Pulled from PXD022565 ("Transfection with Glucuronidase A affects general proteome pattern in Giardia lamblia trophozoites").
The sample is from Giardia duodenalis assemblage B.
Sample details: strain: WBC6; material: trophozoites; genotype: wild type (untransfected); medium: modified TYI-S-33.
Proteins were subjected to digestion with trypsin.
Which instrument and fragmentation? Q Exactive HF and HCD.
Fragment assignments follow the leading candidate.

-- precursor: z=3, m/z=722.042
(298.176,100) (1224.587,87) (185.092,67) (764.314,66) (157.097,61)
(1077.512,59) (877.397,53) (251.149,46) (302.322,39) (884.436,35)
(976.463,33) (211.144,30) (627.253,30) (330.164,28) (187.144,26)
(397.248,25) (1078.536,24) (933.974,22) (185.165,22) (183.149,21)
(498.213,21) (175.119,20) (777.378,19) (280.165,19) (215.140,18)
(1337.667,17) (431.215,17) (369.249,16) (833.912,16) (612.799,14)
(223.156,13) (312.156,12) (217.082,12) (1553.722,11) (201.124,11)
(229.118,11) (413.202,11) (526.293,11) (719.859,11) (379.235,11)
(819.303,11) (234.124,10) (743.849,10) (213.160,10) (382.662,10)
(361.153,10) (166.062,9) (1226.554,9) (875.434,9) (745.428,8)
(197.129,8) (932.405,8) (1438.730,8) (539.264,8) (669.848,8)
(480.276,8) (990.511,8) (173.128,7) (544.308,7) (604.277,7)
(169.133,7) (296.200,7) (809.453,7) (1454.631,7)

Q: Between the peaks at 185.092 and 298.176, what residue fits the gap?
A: The gap amounts to 113.084; the matching residue is leucine or isoleucine (L/I) at residue mass 113.084.

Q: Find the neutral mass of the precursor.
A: 2163.104 Da [(m/z − 1.00728) × 3].

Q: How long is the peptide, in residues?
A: Residue count: 18.

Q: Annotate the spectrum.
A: [(175.119, "y(1) +R"), (498.213, "y(3) +YC[Carbamidomethyl]"), (627.253, "y(4) +E"), (764.314, "y(5) +H"), (382.662, "y(5)^2"), (877.397, "y(6) +L"), (976.463, "y(7) +V"), (1077.512, "y(8) +T"), (539.264, "y(8)^2"), (1224.587, "y(9) +F"), (612.799, "y(9)^2"), (1337.667, "y(10) +I"), (1438.730, "y(11) +T"), (719.859, "y(11)^2"), (1553.722, "y(12) +D"), (777.378, "y(12)^2"), (833.912, "y(13)^2 +L"), (884.436, "y(14)^2 +T"), (933.974, "y(15)^2 +V"), (990.511, "y(16)^2 +L"), (185.092, "b(2) +SP"), (298.176, "b(3) +L"), (397.248, "b(4) +V"), (604.277, "y(9)-NH3^2"), (875.434, "y(14)-H2O^2"), (280.165, "b(3)-H2O"), (379.235, "b(4)-H2O"), (480.276, "b(5)-H2O"), (809.453, "b(8)-H2O"), (157.097, "a(2)"), (369.249, "a(4)"), (173.128, "int. VT-CO"), (183.149, "int. PL-CO"), (185.165, "int. LV-CO"), (187.144, "int. TL-CO"), (197.129, "int. TL-H2O"), (201.124, "int. VT"), (211.144, "int. PL"), (213.160, "int. LV"), (215.140, "int. TL"), (217.082, "int. DT"), (223.156, "int. LH-CO"), (229.118, "int. LD"), (251.149, "int. LH"), (312.156, "int. TLD-H2O"), (330.164, "int. TLD"), (431.215, "int. TLDT")]

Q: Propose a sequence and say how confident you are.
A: SPLVTLDTIFTVLHEYC[Carbamidomethyl]R
Certainty: very high
Next best: -

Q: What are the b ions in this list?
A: b2, b3 and b4.